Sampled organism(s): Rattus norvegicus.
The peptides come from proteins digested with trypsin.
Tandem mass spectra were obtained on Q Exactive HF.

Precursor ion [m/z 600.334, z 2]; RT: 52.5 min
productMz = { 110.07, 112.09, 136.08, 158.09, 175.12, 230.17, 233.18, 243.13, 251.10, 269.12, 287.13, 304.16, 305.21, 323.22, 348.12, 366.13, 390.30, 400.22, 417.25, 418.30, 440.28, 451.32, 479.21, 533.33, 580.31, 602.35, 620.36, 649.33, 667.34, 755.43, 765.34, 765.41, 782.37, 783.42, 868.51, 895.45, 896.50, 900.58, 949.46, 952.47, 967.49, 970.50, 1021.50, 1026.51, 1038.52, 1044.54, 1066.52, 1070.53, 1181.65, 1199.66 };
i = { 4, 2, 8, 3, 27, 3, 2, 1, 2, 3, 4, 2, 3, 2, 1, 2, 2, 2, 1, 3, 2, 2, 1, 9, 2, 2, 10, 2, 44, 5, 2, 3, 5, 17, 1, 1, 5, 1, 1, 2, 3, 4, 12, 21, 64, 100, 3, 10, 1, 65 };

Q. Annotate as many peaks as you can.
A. 175.12 -> y1, 304.16 -> y2, 417.25 -> y3, 580.31 -> y4, 667.34 -> y5, 782.37 -> y6, 418.30 -> b1, 533.33 -> b2, 620.36 -> b3, 783.42 -> b4, 896.50 -> b5, 158.09 -> y1-NH3, 287.13 -> y2-NH3, 400.22 -> y3-NH3, 649.33 -> y5-H2O, 765.34 -> y6-NH3, 602.35 -> b3-H2O, 765.41 -> b4-H2O, 390.30 -> a1, 755.43 -> a4, 868.51 -> a5, 1199.66 -> precursor, 348.12 -> internal DSY-H2O, 366.13 -> internal DSY, 479.21 -> internal DSYI, 112.09 -> immonium R-NH3, 136.08 -> immonium Y, 305.21 -> whole tag

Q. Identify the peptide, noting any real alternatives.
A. {"[+304.2071]-IDSYIER": "secure, 99%"}

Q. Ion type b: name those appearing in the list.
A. b1, b2, b3, b4 and b5.

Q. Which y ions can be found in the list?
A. y1, y2, y3, y4, y5 and y6.